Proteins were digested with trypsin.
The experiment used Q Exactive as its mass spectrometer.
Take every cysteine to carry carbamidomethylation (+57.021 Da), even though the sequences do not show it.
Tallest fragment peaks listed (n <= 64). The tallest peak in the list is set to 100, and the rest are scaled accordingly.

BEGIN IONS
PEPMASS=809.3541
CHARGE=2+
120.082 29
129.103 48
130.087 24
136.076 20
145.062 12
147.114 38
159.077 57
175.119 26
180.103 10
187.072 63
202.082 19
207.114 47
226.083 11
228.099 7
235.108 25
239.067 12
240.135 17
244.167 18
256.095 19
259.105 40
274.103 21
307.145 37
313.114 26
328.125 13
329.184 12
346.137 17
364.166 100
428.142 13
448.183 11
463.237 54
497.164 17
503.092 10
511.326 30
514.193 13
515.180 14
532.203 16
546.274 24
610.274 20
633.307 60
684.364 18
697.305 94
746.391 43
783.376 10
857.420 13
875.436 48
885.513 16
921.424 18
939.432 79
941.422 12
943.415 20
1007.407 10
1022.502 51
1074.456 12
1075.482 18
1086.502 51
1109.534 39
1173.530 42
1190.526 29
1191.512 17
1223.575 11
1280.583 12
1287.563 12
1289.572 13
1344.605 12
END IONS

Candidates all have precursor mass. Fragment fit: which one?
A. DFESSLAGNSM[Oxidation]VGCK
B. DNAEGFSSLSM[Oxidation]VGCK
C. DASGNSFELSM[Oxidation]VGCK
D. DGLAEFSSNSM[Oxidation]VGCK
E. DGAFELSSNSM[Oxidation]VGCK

C, namely DASGNSFELSM[Oxidation]VGCK.

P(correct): 99%
Explained peaks: 120.082: imm. F, 129.103: y(1)-H2O+, 130.087: y(1)-NH3+, 145.062: SG internal, 147.114: y(1)+, 159.077: a(2)+, 187.072: b(2)+, 202.082: NS internal, 207.114: SF-CO internal, 235.108: SF internal, 256.095: b(3)-H2O+, 259.105: SGN internal, 274.103: b(3)+, 307.145: y(2)+, 313.114: b(4)-H2O+, 346.137: SGNS internal, 364.166: y(3)+, 428.142: b(5)-NH3+, 463.237: y(4)+, 514.193: b(6)-H2O+, 515.180: b(6)-NH3+, 532.203: b(6)+, 546.274: y(5)-CH4SO+, 610.274: y(5)+, 633.307: y(6)-CH4SO+, 697.305: y(6)+, 746.391: y(7)-CH4SO+, 875.436: y(8)-CH4SO+, 921.424: y(8)-H2O+, 939.432: y(8)+, 1022.502: y(9)-CH4SO+, 1086.502: y(9)+, 1109.534: y(10)-CH4SO+, 1173.530: y(10)+, 1223.575: y(11)-CH4SO+, 1287.563: y(11)+, 1344.605: y(12)+